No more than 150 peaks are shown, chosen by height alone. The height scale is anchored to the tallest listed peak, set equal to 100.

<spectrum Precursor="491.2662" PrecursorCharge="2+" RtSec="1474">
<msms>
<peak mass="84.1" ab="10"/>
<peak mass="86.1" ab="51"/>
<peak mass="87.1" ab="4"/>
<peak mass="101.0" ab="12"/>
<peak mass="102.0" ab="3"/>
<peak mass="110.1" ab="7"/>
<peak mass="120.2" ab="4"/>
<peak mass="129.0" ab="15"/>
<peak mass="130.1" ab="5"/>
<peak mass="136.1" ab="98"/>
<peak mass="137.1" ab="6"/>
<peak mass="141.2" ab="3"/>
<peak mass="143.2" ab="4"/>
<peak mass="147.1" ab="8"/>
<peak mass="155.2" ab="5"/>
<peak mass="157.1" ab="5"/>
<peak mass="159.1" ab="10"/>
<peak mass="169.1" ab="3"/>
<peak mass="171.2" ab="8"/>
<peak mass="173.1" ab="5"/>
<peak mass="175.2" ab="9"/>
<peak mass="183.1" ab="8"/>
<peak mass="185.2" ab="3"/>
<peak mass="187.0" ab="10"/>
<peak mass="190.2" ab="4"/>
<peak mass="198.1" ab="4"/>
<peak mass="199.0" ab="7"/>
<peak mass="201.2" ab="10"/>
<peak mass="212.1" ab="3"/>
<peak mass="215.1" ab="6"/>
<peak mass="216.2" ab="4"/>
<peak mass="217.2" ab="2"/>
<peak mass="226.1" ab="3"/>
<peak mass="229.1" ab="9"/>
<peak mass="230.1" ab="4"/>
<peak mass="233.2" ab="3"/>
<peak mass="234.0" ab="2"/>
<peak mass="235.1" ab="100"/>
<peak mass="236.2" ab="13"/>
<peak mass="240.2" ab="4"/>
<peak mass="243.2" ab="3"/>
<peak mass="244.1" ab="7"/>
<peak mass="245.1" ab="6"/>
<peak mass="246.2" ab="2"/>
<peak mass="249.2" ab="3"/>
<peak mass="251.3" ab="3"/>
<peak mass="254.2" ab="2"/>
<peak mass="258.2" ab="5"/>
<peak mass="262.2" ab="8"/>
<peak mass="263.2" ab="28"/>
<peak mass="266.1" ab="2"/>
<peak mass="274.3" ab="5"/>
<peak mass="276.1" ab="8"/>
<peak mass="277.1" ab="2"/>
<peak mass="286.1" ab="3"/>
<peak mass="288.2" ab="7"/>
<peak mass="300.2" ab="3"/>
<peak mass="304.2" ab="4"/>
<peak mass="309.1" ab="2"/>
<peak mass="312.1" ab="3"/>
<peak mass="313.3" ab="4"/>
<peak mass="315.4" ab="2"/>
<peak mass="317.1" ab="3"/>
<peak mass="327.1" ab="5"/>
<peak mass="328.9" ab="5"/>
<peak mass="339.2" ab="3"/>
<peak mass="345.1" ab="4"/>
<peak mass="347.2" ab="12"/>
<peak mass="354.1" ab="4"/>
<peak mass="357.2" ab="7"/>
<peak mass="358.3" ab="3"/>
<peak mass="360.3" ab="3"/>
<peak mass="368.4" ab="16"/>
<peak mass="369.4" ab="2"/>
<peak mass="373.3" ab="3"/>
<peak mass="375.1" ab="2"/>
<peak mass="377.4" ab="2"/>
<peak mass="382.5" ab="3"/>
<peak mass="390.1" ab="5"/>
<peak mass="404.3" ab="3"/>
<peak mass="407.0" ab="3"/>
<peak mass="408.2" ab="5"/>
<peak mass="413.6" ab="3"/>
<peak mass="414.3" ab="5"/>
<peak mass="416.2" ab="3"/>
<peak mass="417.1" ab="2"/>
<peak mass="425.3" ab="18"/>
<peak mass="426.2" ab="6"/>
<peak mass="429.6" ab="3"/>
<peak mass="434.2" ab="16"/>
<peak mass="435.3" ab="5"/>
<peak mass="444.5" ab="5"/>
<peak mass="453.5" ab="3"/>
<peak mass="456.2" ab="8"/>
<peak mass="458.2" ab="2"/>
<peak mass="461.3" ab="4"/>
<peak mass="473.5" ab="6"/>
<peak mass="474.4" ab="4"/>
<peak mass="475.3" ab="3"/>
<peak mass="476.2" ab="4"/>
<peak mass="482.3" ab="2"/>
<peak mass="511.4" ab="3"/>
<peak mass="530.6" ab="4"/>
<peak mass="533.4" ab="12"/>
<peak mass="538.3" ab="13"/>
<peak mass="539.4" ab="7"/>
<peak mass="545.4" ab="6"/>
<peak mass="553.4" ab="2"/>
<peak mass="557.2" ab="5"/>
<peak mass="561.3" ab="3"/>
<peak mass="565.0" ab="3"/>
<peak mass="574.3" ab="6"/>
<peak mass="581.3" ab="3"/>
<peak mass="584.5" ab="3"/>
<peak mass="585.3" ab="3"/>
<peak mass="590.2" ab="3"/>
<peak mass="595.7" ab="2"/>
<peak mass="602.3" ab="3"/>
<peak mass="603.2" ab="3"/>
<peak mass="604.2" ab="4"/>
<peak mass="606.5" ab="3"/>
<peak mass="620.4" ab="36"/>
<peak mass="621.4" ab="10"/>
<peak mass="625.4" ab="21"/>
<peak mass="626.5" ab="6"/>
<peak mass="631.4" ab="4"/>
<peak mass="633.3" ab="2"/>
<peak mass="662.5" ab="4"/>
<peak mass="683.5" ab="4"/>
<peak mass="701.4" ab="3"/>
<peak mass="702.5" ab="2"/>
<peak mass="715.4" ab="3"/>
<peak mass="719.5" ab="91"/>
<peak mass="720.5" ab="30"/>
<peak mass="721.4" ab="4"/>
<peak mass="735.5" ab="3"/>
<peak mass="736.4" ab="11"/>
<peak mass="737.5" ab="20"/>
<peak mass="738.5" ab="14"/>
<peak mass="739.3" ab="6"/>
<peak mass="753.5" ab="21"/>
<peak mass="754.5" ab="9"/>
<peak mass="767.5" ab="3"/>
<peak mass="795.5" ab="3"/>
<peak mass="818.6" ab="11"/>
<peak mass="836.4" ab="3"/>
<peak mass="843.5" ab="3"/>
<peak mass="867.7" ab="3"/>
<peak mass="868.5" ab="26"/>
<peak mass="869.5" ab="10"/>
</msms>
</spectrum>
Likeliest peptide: YVVSVSAEK (prob. 0.99)
Modified residues: none
Molecular formula: C44H72N10O15
Precursor mass error: -0.0 ppm
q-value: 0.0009
Protein's organism: Toxoplasma gondii
Precursor neutral mass: 980.518 Da
Order not shown by the fragments: E8-K9
Fragment matches: 235.1 is a2, 263.2 is b2, 276.1 is y2, 347.2 is y3, 416.2 is y4-18, 434.2 is y4, 435.3 is y4 isotope, 533.4 is y5, 620.4 is y6, 621.4 is y6 isotope, 701.4 is y7-18, 719.5 is y7, 720.5 is y7 isotope, 818.6 is y8

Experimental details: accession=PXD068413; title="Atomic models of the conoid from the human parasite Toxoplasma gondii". The sample originates from Toxoplasma gondii. Proteolytic enzyme: trypsin. The instrument was Orbitrap Eclipse. Fragment masses are of low resolution, good to about 0.5 m/z.